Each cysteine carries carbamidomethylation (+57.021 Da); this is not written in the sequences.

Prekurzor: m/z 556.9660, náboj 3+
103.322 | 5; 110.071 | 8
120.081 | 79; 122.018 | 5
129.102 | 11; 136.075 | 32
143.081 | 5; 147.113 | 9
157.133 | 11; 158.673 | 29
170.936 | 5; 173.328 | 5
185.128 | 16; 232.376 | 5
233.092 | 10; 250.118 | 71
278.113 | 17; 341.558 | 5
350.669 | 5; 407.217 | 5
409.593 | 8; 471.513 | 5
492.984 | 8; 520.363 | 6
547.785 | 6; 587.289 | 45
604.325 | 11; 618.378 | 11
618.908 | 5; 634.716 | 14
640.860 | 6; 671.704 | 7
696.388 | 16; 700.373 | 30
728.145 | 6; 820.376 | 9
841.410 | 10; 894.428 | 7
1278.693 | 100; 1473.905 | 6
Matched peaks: y1 +K 147.113; y5 618.378; y9++ 547.785; y10++ +L 604.325; y11 +A 1278.693; y12++ +I 696.388; b2 +NY 278.113; y1-H2O 129.102; a2 250.118; internal-IA-CO 157.133; internal-IA 185.128; imm. F 120.081; imm. Y 136.075
Putative peptide: NYIALDDFVEITKK
Confidence: highly likely, 90%
Alternatives: none
Modifications: none
Formula: C77H121N17O24
Calculated monoisotopic mass: 1667.8770 Da
Precursor mass error: -0.5 ppm
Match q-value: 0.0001
Order not shown by the fragments: N1-Y2, D6-V9, E10-K13

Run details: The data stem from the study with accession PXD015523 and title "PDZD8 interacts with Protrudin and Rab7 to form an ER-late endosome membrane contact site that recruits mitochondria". Sample organism: Homo sapiens. Conditions of this sample: strain: HCT116; material: cells; treatment: DSP crosslinking; extract: immunoprecipitation, on-bead tryptic digest. Proteins were subjected to digestion with trypsin. The peptides were measured on Q Exactive Plus. Fragments with a clear isotope pattern were recalculated as singly charged ions.